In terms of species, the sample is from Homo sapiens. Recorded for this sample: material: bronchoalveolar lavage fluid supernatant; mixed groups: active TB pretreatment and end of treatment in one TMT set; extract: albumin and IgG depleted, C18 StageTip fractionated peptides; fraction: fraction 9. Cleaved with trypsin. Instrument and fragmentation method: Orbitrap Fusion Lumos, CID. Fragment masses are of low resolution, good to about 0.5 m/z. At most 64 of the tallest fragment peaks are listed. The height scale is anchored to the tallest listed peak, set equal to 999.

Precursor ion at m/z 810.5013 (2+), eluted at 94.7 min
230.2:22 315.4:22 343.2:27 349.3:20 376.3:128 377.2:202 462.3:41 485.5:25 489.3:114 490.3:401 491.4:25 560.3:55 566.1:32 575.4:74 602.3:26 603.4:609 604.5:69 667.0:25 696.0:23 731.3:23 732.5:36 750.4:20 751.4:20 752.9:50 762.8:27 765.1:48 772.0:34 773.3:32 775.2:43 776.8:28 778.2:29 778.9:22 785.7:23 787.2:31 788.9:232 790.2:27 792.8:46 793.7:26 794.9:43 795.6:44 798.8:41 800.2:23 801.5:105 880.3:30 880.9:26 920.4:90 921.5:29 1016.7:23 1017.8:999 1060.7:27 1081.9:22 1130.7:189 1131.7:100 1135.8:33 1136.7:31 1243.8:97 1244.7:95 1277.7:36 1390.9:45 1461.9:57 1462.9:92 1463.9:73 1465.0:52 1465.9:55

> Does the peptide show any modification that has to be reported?
Yes, specifically a TMT 6/10/11-plex tag on the N-terminus, carbamidomethylation on C6 and a TMT 6/10/11-plex tag on K10.

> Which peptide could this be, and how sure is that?
[TMT6plex]-FIIPSC[Carbamidomethyl]IAIK[TMT6plex], 0.99

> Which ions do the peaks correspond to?
376.3 is y1 +K[TMT6plex], 489.3 is y2 +I, 560.3 is y3 +A, 920.4 is y6 +SC[Carbamidomethyl]I, 1017.8 is y7 +P, 1130.7 is y8 +I, 1243.8 is y9 +I, 377.2 is b1 +[TMT6plex]-F, 490.3 is b2 +I, 603.4 is b3 +I, 1060.7 is b7, 1244.7 is b9 +AI, 349.3 is a1, 462.3 is a2, 575.4 is a3, 801.5 is prec-H2O++, 491.4 is b2 isotope, 604.5 is b3 isotope, 921.5 is y6 isotope

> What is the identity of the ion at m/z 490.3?
The ion observed at m/z 490.3 is b2. It represents the first 2 residues (FI), charge 1+.

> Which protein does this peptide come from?
Actin-related protein 3 (ACTR3, P61158), residues 29 to 38.